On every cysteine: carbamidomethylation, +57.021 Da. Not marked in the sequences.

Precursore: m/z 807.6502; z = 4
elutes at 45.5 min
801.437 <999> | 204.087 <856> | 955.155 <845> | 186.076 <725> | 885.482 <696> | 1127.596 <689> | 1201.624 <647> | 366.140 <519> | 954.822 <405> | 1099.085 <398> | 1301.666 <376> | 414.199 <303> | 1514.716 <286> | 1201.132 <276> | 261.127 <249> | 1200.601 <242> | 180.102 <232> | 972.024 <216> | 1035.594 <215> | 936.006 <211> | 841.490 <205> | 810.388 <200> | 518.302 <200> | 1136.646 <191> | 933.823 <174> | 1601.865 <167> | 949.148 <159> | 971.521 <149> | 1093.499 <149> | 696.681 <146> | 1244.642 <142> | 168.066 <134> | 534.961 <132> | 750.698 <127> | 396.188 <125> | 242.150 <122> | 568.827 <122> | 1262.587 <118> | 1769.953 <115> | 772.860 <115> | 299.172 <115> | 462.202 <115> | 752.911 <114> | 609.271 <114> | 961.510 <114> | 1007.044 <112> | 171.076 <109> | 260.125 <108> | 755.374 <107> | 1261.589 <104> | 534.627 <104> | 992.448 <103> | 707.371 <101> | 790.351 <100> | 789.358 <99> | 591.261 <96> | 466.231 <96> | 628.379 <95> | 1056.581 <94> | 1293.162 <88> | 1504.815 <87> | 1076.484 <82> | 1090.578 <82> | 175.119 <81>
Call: IM[Oxidation]NSFGPSAATPAPPGVDTPPPSRPEKK, carrying O-linked sugar of composition HexNAc1Hex1 (+365.132 Da) at an undetermined site
Conf.: 90%
Competing matches: none close
Precursor neutral mass: 3226.572 Da
Annotation: 801.437 = y15^2+; 204.087 = ox HexNAc; 955.155 = Y0^3+ M+1; 186.076 = ox HexNAc-H2O; 885.482 = y17^2+; 1127.596 = y23^2+; 1201.624 = y24^2+ M+1; 366.140 = ox HexHexNAc; 954.822 = Y0^3+; 1099.085 = y22^2+; 1301.666 = y26^2+; 1201.132 = y24^2+; 261.127 = b2; 972.024 = y19^2+ M+1; 1035.594 = y9; 936.006 = y18^2+; 841.490 = y7; 518.302 = y9^2+; 1136.646 = y10; 1601.865 = y15; 971.521 = y19^2+; 1093.499 = b11; 1244.642 = y25^2+; 168.066 = ox HexNAc-2H2O; 534.961 = y15^3+ M+1; 242.150 = y4-H2O^2+; 568.827 = y10^2+; 1262.587 = b13 M+1; 1769.953 = y17; 462.202 = b4; 752.911 = y14^2+; 609.271 = b5; 1007.044 = y20^2+; 1261.589 = b13; 534.627 = y15^3+; 992.448 = b10; 591.261 = b5-H2O; 466.231 = internal PPGVD; 1293.162 = y26-NH3^2+; 1504.815 = y14; 1090.578 = y22-NH3^2+

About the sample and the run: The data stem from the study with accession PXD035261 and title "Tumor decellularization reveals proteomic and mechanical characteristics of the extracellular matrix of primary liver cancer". Sample organism: Homo sapiens. Proteins were cut into peptides with trypsin. Tandem mass spectra were obtained on Orbitrap Fusion Lumos by means of HCD fragmentation.